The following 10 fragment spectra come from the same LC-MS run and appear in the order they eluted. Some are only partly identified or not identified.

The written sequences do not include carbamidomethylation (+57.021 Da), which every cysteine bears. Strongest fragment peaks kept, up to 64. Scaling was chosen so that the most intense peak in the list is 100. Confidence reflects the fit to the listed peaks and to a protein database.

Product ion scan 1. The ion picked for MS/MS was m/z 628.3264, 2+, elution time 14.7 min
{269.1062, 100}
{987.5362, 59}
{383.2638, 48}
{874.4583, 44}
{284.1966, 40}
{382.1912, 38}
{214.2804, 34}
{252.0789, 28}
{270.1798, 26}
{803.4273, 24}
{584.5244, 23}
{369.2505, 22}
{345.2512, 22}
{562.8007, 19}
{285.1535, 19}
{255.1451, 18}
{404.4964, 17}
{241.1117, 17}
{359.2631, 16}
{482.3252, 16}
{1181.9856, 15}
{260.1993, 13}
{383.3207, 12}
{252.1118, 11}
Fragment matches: 803.4273 is y(7), 874.4583 is y(8), 987.5362 is y(9), 562.8007 is y(10)++, 269.1062 is b(2), 382.1912 is b(3), 241.1117 is a(2)
Sequence: MHLAGK[Acetyl]TEQAK
How sure: moderate
Next best: MHLAGKTEQAK[Acetyl] (very low)
Too few site-determining ions to place the modification firmly.
Precursor neutral mass: 1254.638 Da

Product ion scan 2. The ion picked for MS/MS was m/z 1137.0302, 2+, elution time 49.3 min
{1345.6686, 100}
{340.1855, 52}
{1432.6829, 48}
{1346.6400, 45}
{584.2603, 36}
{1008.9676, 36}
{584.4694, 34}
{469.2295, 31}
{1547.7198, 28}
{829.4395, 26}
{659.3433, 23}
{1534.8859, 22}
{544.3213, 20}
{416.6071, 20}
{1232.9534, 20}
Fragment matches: 544.3213 is y(4), 659.3433 is y(5), 829.4395 is y(7), 1345.6686 is y(13), 1432.6829 is y(14), 1547.7198 is y(15), 340.1855 is internal EPL, 469.2295 is internal EPLE
Sequence: QEPLEEDSPSSSSAGLDK[Acetyl]AQR
How sure: high
Elemental formula: C92H149N27O40; Precursor neutral mass: 2272.046 Da; Order taken from the database: Q1-E6, P9-A14, G15-L16, K18-R21

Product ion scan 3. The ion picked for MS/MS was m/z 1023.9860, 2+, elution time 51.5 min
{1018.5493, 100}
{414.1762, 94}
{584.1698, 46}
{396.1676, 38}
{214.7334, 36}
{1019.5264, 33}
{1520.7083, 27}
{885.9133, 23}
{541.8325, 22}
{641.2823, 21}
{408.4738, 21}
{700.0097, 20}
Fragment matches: 1018.5493 is y(9), 1520.7083 is y(14), 885.9133 is y(16)++, 414.1762 is b(3), 396.1676 is b(3)-H2O
Sequence: EFHLNESGDPSSK[Acetyl]STEIK
How sure: low
Next best: EFHLNESGDPSSKSTEIK[Acetyl] (very low)
Too few site-determining ions to place the modification firmly.
Precursor neutral mass: 2045.957 Da

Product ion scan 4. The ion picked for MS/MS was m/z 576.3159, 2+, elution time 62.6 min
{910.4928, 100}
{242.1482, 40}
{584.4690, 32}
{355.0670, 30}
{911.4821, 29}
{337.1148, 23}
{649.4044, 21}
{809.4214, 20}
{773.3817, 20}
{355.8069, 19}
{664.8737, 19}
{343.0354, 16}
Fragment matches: 649.4044 is y(5), 809.4214 is y(6), 910.4928 is y(7), 242.1482 is b(2)
Sequence: AK[Acetyl]TCTFILR
How sure: high
Elemental formula: C51H86N14O14S; Precursor neutral mass: 1150.617 Da; Order taken from the database: A1-K2, T5-R9

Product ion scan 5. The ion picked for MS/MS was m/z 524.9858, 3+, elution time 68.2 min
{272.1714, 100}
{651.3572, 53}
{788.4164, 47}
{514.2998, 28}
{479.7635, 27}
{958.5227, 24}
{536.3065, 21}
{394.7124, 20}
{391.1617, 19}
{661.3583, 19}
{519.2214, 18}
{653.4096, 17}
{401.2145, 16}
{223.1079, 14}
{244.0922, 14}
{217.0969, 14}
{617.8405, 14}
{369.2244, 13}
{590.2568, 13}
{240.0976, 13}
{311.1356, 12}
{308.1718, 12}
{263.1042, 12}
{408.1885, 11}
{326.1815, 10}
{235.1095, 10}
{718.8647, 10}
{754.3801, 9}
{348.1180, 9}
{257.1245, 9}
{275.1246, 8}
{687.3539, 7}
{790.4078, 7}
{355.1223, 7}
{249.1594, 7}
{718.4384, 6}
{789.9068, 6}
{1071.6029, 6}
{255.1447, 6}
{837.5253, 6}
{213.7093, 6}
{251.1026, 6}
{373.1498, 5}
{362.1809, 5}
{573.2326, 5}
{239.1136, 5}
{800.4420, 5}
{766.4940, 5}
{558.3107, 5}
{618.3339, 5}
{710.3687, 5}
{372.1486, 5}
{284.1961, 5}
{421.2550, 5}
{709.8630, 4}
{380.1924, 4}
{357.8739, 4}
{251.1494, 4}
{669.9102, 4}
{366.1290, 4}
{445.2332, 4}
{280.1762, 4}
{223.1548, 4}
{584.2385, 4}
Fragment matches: 272.1714 is y(2), 369.2244 is y(3), 249.1594 is y(4)++, 653.4096 is y(6), 766.4940 is y(7), 837.5253 is y(8), 669.9102 is y(12)++, 718.4384 is y(13)++, 255.1447 is y(2)-NH3
Sequence: HPALFK[Acetyl]AIGVKPPR
How sure: very high
Elemental formula: C75H121N21O16; Precursor neutral mass: 1571.936 Da; Order taken from the database: A3-K6, G9-V10, P13-R14

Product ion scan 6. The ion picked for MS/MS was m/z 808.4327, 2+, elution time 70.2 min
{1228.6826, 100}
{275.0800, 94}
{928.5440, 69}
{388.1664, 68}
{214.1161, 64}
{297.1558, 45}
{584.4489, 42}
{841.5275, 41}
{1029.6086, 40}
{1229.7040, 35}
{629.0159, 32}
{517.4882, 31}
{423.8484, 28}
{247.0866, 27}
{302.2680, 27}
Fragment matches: 841.5275 is y(7), 928.5440 is y(8), 1029.6086 is y(9), 1228.6826 is y(11), 275.0800 is b(2), 388.1664 is b(3), 247.0866 is a(2)
Sequence: NCIAQTSAVVK[Acetyl]NLR
How sure: high
Elemental formula: C67H118N22O22S; Precursor neutral mass: 1614.851 Da; Order taken from the database: N1-C2, A4-Q5, A8-R14

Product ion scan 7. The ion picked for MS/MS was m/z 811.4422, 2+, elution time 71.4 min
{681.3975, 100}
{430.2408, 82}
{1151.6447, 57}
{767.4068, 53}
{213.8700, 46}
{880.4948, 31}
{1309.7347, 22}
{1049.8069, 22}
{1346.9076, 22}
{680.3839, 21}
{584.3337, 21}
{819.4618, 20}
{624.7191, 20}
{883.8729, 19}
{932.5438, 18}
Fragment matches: 430.2408 is y(4), 680.3839 is y(6), 767.4068 is y(7), 880.4948 is y(8), 1151.6447 is y(10), 681.3975 is y(12)++
Sequence: MEPITK[Acetyl]ISHIPASR
How sure: high
Elemental formula: C71H120N20O21S; Precursor neutral mass: 1620.870 Da; Order taken from the database: M1-E2, P3-I4, T5-K6, H9-I10, P11-R14

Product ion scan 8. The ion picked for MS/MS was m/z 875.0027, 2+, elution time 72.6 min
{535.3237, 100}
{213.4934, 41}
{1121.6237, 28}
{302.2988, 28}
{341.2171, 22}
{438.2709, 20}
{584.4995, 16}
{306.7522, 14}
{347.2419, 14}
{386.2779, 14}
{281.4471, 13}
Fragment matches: 341.2171 is y(3), 438.2709 is y(4), 535.3237 is y(5), 1121.6237 is y(10)
Sequence: VVITQSPGK[Acetyl]YVPPPPK
How sure: high
Elemental formula: C83H133N19O22; Precursor neutral mass: 1747.991 Da; Order taken from the database: V1-S6, P7-V11, P14-K16

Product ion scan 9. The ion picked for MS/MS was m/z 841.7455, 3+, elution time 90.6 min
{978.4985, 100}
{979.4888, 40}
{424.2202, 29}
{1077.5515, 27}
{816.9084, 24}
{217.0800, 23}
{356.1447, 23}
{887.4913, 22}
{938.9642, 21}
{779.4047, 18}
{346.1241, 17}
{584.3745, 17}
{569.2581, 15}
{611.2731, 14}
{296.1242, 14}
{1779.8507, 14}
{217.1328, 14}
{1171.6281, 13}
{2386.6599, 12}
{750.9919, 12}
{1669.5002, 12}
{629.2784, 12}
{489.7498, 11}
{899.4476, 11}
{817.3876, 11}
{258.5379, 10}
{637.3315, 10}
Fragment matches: 569.2581 is y(4), 978.4985 is y(8), 489.7498 is y(8)++, 1077.5515 is y(9), 816.9084 is y(14)++, 1779.8507 is y(15), 938.9642 is y(16)++, 217.0800 is b(2), 346.1241 is b(3), 979.4888 is y(17)-H2O++, 629.2784 is b(6)-H2O, 356.1447 is internal PEE
Sequence: SEETTVPFPEESIVPAAK[Acetyl]PCHR
How sure: high
Elemental formula: C110H171N29O37S; Precursor neutral mass: 2522.215 Da; Order taken from the database: S1-E2, T4-V6, P9-I13, P15-K18, P19-R22

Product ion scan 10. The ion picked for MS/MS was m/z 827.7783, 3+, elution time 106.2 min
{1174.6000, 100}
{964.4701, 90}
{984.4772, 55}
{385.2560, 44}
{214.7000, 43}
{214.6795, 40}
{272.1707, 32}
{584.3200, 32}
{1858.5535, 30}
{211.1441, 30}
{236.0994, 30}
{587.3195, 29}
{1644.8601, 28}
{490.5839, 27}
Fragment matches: 272.1707 is y(2), 385.2560 is y(3), 587.3195 is y(5), 964.4701 is y(8), 1174.6000 is y(10), 984.4772 is b(9), 211.1441 is internal PI
Sequence: VTGNFK[Acetyl]HASPILPITEFSDIPR
How sure: high
Elemental formula: C114H177N29O33; Precursor neutral mass: 2480.313 Da; Order taken from the database: V1-S9, P10-L12, P13-I14, T15-F17, S18-D19, P21-R22

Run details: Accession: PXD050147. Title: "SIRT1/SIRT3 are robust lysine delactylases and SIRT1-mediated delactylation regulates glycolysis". The sample was prepared from Homo sapiens. The sample was digested using trypsin. Fragmentation was carried out by HCD, with Q Exactive HF as the instrument.